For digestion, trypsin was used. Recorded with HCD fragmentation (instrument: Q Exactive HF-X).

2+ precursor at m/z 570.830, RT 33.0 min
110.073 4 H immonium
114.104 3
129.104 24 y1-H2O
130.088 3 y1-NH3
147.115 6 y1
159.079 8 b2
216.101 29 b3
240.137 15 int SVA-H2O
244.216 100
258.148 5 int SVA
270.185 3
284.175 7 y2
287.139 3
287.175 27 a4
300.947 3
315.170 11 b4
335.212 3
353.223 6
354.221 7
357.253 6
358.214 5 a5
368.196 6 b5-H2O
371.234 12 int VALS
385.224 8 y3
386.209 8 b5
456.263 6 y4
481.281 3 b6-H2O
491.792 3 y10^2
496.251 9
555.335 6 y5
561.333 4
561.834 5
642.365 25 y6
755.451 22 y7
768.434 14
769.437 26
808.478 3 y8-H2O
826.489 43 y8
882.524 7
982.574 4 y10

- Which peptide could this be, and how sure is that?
  1. TGGVALSVATHK: 99%

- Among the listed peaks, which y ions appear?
  y1, y2, y3, y4, y5, y6, y7, y8 and y10.

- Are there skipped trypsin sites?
  There are none.